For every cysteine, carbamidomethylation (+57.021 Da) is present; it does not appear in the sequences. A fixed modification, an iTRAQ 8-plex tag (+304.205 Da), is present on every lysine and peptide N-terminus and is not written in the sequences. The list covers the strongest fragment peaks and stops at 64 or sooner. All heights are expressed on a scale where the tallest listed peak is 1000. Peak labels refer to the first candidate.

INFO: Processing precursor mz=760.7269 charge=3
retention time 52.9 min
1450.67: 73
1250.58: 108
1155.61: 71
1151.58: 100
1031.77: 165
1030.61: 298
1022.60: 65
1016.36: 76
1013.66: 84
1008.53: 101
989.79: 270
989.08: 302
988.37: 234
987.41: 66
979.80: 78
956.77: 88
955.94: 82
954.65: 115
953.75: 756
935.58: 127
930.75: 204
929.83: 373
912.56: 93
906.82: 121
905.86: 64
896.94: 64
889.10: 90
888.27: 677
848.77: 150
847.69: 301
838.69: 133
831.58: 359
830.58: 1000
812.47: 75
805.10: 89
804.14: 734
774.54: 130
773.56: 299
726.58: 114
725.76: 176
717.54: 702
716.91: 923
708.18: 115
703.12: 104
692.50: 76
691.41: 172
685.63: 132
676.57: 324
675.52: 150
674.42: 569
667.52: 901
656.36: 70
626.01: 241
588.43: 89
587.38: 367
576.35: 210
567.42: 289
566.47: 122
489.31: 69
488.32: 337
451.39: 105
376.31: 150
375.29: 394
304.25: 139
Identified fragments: 304.25 = y2 +ER, 375.29 = y3 +A, 488.32 = y4 +L, 587.38 = y5 +V, 674.42 = y6 +S, 773.56 = y7 +V, 830.58 = y8 +G, 1030.61 = y10 +TV, 576.35 = b3 +AAE, 691.41 = b4 +D, 935.58 = b6 +PM[Oxidation], 1022.60 = b7 +S, 1151.58 = b8 +E, 1250.58 = b9 +V, 626.01 = b9++, 676.57 = b10++ +T, 1450.67 = b11 +V, 725.76 = b11++, 804.14 = b13++ +GV, 847.69 = b14++ +S, 896.94 = b15++ +V, 953.75 = b16++ +L, 989.08 = b17++ +A, 656.36 = y6-H2O, 812.47 = y8-H2O, 912.56 = y9-NH3, 667.52 = b10-H2O++, 716.91 = b11-H2O++, 838.69 = b14-H2O++, 888.27 = b15-H2O++, 489.31 = y4 isotope, 588.43 = y5 isotope, 675.52 = y6 isotope, 692.50 = b4 isotope, 774.54 = y7 isotope, 831.58 = y8 isotope, 1031.77 = y10 isotope
Top hit: AAEDPM[Oxidation]SEVTVGVSVLAER (confidence 0.99)
Formula: C89[13C]7H162N25[15N]O35S; Theoretical neutral mass: 2279.1622 Da; Intensity explained: 73%; Bond coverage: 14 of 18; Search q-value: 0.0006; Protein: Protein kinase C delta type (Prkcd, P09215); Neutral mass: 2279.159 Da

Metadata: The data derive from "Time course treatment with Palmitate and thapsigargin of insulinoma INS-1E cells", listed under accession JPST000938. The specimen is from Rattus rattus. Sample details: material: INS-1E insulinoma cells; strain: INS-1E. Peptides were generated by digestion with trypsin. Spectra from LTQ Orbitrap Velos, fragmentation method CID. Fragment tolerance: 0.5 m/z.